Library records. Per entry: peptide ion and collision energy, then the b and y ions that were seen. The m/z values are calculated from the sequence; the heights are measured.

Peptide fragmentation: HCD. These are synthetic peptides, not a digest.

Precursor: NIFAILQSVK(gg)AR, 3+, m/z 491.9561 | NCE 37
175.119 ... 16 <y1>
228.134 ... 22 <b2>
246.156 ... 14 <y2>
294.185 ... 4 <y4^2>
375.203 ... 11 <b3>
446.240 ... 15 <b4>
488.294 ... 39 <y3>
559.324 ... 6 <b5>
587.362 ... 23 <y4>
674.394 ... 100 <y5>
802.453 ... 72 <y6>
915.537 ... 50 <y7>
1028.621 ... 13 <y8>
1099.658 ... 3 <y9>

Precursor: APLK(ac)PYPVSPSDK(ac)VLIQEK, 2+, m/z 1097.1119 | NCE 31
147.113 ... 3 <y1>
169.097 ... 20 <b2>
276.155 ... 6 <y2>
282.181 ... 16 <b3>
404.214 ... 14 <y3>
452.287 ... 100 <b4>
517.298 ... 16 <y4>
549.340 ... 6 <b5>
599.838 ... 3 <y10^2>
630.382 ... 21 <y5>
643.354 ... 6 <y11^2>
712.403 ... 21 <b6>
729.451 ... 7 <y6>
732.890 ... 7 <b13^2>
741.414 ... 20 <y13^2>
782.424 ... 3 <b14^2>
822.946 ... 6 <y14^2>
871.472 ... 5 <y15^2>
899.556 ... 17 <y7>
908.524 ... 12 <b8>
956.525 ... 10 <y16^2>
995.556 ... 10 <b9>
1014.583 ... 3 <y8>
1061.593 ... 1 <y18^2>
1101.615 ... 3 <y9>
1179.641 ... 1 <b11>
1198.668 ... 34 <y10>
1285.700 ... 28 <y11>
1294.668 ... 4 <b12>
1384.768 ... 4 <y12>
1464.773 ... 5 <b13>
1481.821 ... 50 <y13>
1563.842 ... 2 <b14>
1644.884 ... 6 <y14>
1676.926 ... 2 <b15>
1741.937 ... 55 <y15>

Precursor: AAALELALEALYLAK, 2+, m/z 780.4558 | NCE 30
143.081 ... 32 <b2>
147.113 ... 25 <y1>
214.119 ... 100 <b3>
218.150 ... 38 <y2>
327.203 ... 35 <b4>
331.234 ... 32 <y3>
456.245 ... 53 <b5>
494.297 ... 44 <y4>
569.329 ... 27 <b6>
607.381 ... 22 <y5>
640.366 ... 21 <b7>
678.419 ... 36 <y6>
807.461 ... 47 <y7>
882.493 ... 8 <b9>
920.545 ... 76 <y8>
991.582 ... 99 <y9>
1104.666 ... 76 <y10>
1233.709 ... 50 <y11>
1346.793 ... 8 <y12>
1417.830 ... 6 <y13>

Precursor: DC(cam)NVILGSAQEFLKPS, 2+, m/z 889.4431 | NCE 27
203.103 ... 75 <y2>
276.065 ... 34 <b2>
331.198 ... 48 <y3>
390.108 ... 50 <b3>
444.282 ... 8 <y4>
489.176 ... 100 <b4>
591.350 ... 10 <y5>
602.260 ... 41 <b5>
715.344 ... 28 <b6>
720.393 ... 7 <y6>
772.366 ... 6 <b7>
848.451 ... 6 <y7>
859.398 ... 5 <b8>
919.488 ... 8 <y8>
930.435 ... 4 <b9>
1006.520 ... 13 <y9>
1058.494 ... 3 <b10>
1063.542 ... 73 <y10>
1176.626 ... 53 <y11>
1187.536 ... 6 <b11>
1289.710 ... 37 <y12>
1334.604 ... 5 <b12>
1388.778 ... 2 <y13>
1447.689 ... 4 <b13>

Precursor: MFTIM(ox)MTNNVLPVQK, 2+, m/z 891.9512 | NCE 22
147.113 ... 3 <y1>
275.171 ... 8 <y2>
279.116 ... 1 <b2>
380.164 ... 2 <b3>
471.293 ... 100 <y4>
493.248 ... 2 <b4>
584.377 ... 18 <y5>
752.897 ... 2 <y13^2>
797.488 ... 2 <y7>
911.531 ... 7 <y8>
1012.579 ... 8 <y9>
1143.619 ... 3 <y10>
1199.526 ... 11 <b10>
1290.654 ... 10 <y11>
1312.610 ... 29 <b11>

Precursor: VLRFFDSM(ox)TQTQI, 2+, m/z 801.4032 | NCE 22
132.102 ... 2 <y1>
213.160 ... 4 <b2>
260.160 ... 45 <y2>
361.208 ... 59 <y3>
369.261 ... 24 <b3>
489.267 ... 8 <y4>
506.750 ... 4 <b8^2>
516.329 ... 6 <b4>
557.273 ... 7 <b9^2>
590.314 ... 12 <y5>
621.303 ... 39 <b10^2>
663.398 ... 14 <b5>
671.827 ... 69 <b11^2>
695.327 ... 5 <y11^2>
735.856 ... 100 <b12^2>
778.425 ... 30 <b6>
824.382 ... 8 <y7>
865.457 ... 8 <b7>
939.409 ... 4 <y8>
1012.492 ... 35 <b8>
1086.477 ... 3 <y9>
1113.540 ... 23 <b9>
1233.546 ... 6 <y10>
1241.598 ... 62 <b10>
1342.646 ... 48 <b11>

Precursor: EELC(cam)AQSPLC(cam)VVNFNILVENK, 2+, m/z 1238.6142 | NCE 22
261.156 ... 38 <y2>
372.177 ... 22 <b3>
390.198 ... 100 <y3>
489.267 ... 50 <y4>
532.207 ... 12 <b4>
602.351 ... 76 <y5>
603.244 ... 23 <b5>
715.435 ... 21 <y6>
731.303 ... 60 <b6>
818.335 ... 70 <b7>
829.478 ... 44 <y7>
976.546 ... 29 <y8>
1028.472 ... 23 <b9>
1053.030 ... 29 <y18^2>
1090.589 ... 67 <y9>
1188.502 ... 9 <b10>
1189.658 ... 41 <y10>
1287.571 ... 20 <b11>
1386.639 ... 36 <b12>
1658.893 ... 92 <y14>
1745.925 ... 62 <y15>
1874.878 ... 23 <b16>

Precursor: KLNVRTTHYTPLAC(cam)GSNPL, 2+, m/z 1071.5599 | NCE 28
229.155 ... 26 <y2>
748.423 ... 5 <b13^2>
828.438 ... 11 <b14^2>
900.465 ... 11 <b16^2>
928.456 ... 21 <y9>
950.553 ... 11 <b8>
957.486 ... 100 <b17^2>
1029.503 ... 5 <y10>
1113.616 ... 11 <b9>
1214.664 ... 16 <b10>
1495.838 ... 5 <b13>

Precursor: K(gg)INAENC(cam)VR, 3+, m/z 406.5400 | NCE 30
175.119 ... 37 <y1>
217.613 ... 2 <y3^2>
235.640 ... 2 <b3^2>
274.187 ... 22 <y2>
274.634 ... 2 <y4^2>
356.229 ... 13 <b2>
434.218 ... 39 <y3>
470.272 ... 27 <b3>
541.309 ... 32 <b4>
548.261 ... 100 <y4>
670.352 ... 6 <b5>
677.304 ... 23 <y5>
748.341 ... 13 <y6>
784.395 ... 3 <b6>
862.384 ... 5 <y7>

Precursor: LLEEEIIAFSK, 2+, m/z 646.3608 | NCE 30
147.113 ... 6 <y1>
227.175 ... 60 <b2>
234.145 ... 17 <y2>
356.218 ... 11 <b3>
381.213 ... 23 <y3>
452.250 ... 44 <y4>
485.261 ... 6 <b4>
565.334 ... 34 <y5>
589.819 ... 2 <y10^2>
614.303 ... 11 <b5>
678.419 ... 21 <y6>
727.387 ... 4 <b6>
807.461 ... 28 <y7>
936.504 ... 43 <y8>
1065.546 ... 100 <y9>
1178.630 ... 15 <y10>